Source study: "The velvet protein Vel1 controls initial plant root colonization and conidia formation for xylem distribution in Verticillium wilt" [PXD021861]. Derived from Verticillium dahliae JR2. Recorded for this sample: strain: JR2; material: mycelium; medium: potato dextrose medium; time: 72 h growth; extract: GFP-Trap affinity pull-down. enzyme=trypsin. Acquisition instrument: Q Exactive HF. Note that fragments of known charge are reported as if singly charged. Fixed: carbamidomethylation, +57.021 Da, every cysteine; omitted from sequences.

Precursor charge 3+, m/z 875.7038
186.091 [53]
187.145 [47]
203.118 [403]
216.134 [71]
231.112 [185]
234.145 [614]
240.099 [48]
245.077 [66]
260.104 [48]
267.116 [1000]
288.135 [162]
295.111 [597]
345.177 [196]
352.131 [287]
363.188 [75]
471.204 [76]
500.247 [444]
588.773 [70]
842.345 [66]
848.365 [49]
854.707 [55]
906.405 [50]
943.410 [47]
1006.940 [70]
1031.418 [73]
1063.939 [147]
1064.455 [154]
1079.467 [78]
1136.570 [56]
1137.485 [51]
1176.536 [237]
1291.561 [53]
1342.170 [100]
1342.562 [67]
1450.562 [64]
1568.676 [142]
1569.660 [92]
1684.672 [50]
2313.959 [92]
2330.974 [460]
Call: M(+15.99)FGFDEAKDNYDNAYRGDHESK
Certainty: near certain
Modifications: oxidation on M1
Mass error: +0.8 ppm
Matched intensity: 76%
Bond coverage: 11 of 21
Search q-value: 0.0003
Neutral mass: 2624.090 Da
Marked peaks:
| m/z | ion |
|---|---|
| 216.134 | y2-H2O |
| 231.112 | b2-CH4SO |
| 234.145 | y2 |
| 245.077 | DE internal |
| 267.116 | a2 |
| 288.135 | b3-CH4SO |
| 295.111 | b2 |
| 345.177 | y3-H2O |
| 352.131 | b3 |
| 363.188 | y3 |
| 500.247 | y4 |
| 588.773 | y10²⁺ |
| 842.345 | y14²⁺ |
| 906.405 | y15²⁺ |
| 1063.939 | y18²⁺ |
| 1137.485 | y19²⁺ |
| 1176.536 | y10 |
| 1291.561 | y11 |
| 1568.676 | y13 |
| 2313.959 | y20-NH3 |
| 2330.974 | y20 |